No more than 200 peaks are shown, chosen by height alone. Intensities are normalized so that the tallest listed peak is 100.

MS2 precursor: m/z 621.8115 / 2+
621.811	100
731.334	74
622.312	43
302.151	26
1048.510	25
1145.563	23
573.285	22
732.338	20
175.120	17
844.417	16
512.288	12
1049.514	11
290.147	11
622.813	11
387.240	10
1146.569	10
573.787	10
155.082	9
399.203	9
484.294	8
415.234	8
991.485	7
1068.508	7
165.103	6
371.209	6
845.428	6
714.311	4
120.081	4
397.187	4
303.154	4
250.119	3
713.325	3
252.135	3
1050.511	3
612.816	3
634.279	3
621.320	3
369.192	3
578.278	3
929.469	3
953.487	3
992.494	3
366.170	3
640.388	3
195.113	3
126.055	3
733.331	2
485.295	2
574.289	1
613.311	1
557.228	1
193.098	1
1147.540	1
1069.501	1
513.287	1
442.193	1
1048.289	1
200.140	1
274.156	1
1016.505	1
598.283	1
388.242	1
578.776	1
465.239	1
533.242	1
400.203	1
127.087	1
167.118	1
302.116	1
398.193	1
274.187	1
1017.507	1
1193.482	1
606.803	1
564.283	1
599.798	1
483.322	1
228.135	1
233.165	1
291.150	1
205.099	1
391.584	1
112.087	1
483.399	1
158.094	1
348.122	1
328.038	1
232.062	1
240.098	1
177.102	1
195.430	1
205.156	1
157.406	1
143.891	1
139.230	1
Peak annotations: 112.09 Imm-R-NH3, 120.08 Imm-F, 127.09 int(PG-CO), 155.08 int(PG), 158.09 y1-NH3, 167.12 a2, 175.12 y1, 177.10 b2-H2O, 195.11 b2, 205.10 int(GF), 252.14 b3, 290.15 y2, 291.15 y2 isotope, 302.15 int(PGF), 303.15 int(PGF) isotope, 366.17 y6++, 371.21 a4, 399.20 b4, 400.20 b4 isotope, 415.23 int(PGFL), 442.19 int(PTNE), 484.29 a5, 485.30 a5 isotope, 512.29 b5, 513.29 b5 isotope, 564.28 y10-H2O++, 573.29 y10++, 573.79 y10++ isotope, 574.29 y10++ 2nd isotope, 621.81 p++, 622.31 p++ isotope, 622.81 p++ 2nd isotope, 634.28 y5, 713.33 y6-H2O, 714.31 y6-NH3, 731.33 y6, 732.34 y6 isotope, 844.42 y7, 845.43 y7 isotope, 953.49 b9, 991.49 y8, 992.49 y8 isotope, 1048.51 y9, 1049.51 y9 isotope, 1050.51 y9 2nd isotope, 1068.51 b10, 1145.56 y10, 1146.57 y10 isotope
Proposed sequence: PPGFLPTNEDR
Est. probability: 99%
Matched intensity: 88%
Measured neutral mass: 1241.608 Da

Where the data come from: Sample species: Homo sapiens. Digestion of the proteins employed trypsin. Dissociation method: HCD.